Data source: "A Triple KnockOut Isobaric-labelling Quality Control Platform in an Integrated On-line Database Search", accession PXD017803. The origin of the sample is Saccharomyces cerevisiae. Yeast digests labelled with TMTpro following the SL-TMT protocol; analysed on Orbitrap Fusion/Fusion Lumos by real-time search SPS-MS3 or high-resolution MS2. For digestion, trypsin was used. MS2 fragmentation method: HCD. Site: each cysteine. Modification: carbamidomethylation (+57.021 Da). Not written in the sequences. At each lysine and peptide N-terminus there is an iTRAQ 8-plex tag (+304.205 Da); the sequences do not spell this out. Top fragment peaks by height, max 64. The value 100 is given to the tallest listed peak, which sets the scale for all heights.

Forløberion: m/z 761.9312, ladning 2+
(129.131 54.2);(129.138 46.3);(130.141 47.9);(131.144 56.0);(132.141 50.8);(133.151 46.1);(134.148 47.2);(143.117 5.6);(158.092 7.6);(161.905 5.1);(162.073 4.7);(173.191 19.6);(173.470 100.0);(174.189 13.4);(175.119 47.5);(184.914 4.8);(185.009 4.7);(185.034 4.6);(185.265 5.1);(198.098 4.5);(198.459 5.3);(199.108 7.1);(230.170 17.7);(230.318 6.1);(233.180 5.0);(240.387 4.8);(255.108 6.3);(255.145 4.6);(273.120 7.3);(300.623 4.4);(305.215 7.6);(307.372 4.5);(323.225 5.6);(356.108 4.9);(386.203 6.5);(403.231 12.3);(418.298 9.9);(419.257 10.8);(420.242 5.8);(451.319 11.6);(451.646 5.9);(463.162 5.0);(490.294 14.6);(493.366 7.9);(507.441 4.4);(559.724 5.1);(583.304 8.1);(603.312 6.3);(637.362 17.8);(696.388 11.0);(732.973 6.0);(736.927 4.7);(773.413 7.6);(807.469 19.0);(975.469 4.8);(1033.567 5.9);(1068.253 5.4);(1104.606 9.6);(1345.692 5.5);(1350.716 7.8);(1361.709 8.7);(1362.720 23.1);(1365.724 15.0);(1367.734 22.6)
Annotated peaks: y1-NH3 158.09, y1 175.12, y2-NH3 273.12, intact tag 305.22, y3-NH3 386.20, y3 403.23, b1 419.26, b2 490.29, y5 603.31, b3 637.36, y7 773.41, b5 807.47, y9 1033.57, y10 1104.61
Putative peptide: NAFIGLAELDR
Conf.: confident, 99%
Molecular formula: C61[13C]7H111N18[15N]O20 | Theoretical neutral mass: 1521.8458 Da | Error: +1.3 ppm | Share of listed intensity explained: 19% | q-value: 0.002 | Protein match: Coatomer subunit beta (SEC26, P41810) | Protein positions: 194-204 | Neutral mass: 1521.848 Da